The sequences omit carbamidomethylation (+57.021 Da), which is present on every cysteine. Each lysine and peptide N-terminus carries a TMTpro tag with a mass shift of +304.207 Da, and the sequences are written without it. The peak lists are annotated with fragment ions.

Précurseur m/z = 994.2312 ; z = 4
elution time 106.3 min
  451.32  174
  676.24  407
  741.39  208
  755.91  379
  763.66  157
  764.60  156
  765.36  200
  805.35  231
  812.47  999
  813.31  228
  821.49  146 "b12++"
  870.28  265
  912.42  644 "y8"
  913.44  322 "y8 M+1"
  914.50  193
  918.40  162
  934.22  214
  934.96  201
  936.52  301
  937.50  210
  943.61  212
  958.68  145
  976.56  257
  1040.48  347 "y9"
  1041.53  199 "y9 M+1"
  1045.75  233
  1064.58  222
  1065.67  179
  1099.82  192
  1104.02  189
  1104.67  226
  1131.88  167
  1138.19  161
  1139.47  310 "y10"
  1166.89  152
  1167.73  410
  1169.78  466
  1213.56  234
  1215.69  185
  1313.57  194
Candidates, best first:
1) NTDDDDDDCGTIDELPPDSLITLVQPELPTLSR	0.60
Observed mass: 3972.896 Da

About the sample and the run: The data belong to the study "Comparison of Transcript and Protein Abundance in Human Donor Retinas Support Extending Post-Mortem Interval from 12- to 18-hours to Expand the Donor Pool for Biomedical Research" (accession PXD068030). Organism: Homo sapiens. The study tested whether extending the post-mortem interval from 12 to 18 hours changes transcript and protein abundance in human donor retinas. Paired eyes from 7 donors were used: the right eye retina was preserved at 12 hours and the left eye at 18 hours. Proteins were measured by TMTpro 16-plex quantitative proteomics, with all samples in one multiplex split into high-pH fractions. Sample details: material: retina (macular punch inferior to fovea); mixed in multiplex: post-mortem interval 12 h and 18 h, 7 donors; fraction: high pH fraction 21% acetonitrile. Cleavage enzyme: trypsin. Data were collected with CID fragmentation on Orbitrap Eclipse. Expect fragment mass errors of up to 0.5 m/z.